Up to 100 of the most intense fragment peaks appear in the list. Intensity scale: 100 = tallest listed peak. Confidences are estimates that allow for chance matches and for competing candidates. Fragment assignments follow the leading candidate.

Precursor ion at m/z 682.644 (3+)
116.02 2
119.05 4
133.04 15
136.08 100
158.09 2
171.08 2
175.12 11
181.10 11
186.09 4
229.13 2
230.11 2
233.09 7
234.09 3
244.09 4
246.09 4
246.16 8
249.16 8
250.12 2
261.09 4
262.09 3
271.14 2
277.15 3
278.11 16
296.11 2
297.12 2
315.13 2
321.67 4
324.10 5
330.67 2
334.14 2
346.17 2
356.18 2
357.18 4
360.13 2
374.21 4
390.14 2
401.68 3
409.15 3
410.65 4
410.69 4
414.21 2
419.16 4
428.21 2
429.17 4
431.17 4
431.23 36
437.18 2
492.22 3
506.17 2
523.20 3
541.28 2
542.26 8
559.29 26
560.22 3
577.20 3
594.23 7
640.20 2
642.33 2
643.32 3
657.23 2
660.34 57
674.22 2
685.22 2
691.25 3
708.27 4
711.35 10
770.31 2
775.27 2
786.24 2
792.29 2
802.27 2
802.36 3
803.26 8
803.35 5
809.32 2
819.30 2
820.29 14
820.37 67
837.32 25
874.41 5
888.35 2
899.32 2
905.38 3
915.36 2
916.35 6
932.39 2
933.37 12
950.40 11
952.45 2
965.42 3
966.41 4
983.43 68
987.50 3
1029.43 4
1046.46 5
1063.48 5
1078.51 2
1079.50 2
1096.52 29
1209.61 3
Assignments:
- 175.12: y1
- 246.16: y2
- 374.21: y3
- 431.23: y4
- 559.29: y5
- 660.34: y6
- 330.67: y6(2+)
- 820.37: y7
- 410.69: y7(2+)
- 983.43: y8
- 492.22: y8(2+)
- 1096.52: y9
- 1209.61: y10
- 278.11: b2
- 409.15: b3
- 523.20: b4
- 594.23: b5
- 708.27: b6
- 837.32: b7
- 950.40: b8
- 1063.48: b9
- 158.09: y1-17
- 229.13: y2-17
- 414.21: y4-17
- 542.26: y5-17
- 642.33: y6-18
- 643.32: y6-17
- 321.67: y6-18(2+)
- 802.36: y7-18
- 803.35: y7-17
- 401.68: y7-18(2+)
- 965.42: y8-18
- 966.41: y8-17
- 1078.51: y9-18
- 261.09: b2-17
- 506.17: b4-17
- 577.20: b5-17
- 691.25: b6-17
- 819.30: b7-18
- 820.29: b7-17
- 932.39: b8-18
- 933.37: b8-17
- 1046.46: b9-17
- 250.12: a2
- 809.32: a7
- 186.09: NA internal
- 230.11: TQ internal
- 234.09: C(cam)T-28 internal
- 244.09: NE internal
- 246.09: NM internal
- 249.16: LY-28 internal
- 262.09: C(cam)T internal
- 277.15: LY internal
- 296.11: YC(cam)-28 internal
- 297.12: ANE-18 internal
- 315.13: ANE internal
- 324.10: YC(cam) internal
- 357.18: NEI internal
- 360.13: NMN internal
- 390.14: C(cam)TQ internal
- 428.21: ANEI internal
- 429.17: NANE internal
- 431.17: NMNA internal
- 437.18: LYC(cam) internal
- 133.04: C(cam) immonium
- 136.08: Y immonium
- 1079.50: y9-18 isotope
Putative IDs: {"YNMNANEILYC(cam)TQGQAR": "99%"}
Molecular formula: C85H132N26O29S2; Intensity explained: 86%; Backbone bonds with an ion: 15 of 16; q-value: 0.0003; Neutral mass: 2044.910 Da; Order taken from the database: Y1-N2

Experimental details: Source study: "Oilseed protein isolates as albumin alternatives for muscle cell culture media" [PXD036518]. Sample conditions: organism: Brassica napus; material: rapeseed protein isolate; extract: alkaline extraction, acid precipitation, soluble at pH 7.2, ultrafiltration 3 kDa. Proteins were proteolysed with trypsin. For these measurements the instrument was Orbitrap Exploris 480 and fragmentation was done by HCD.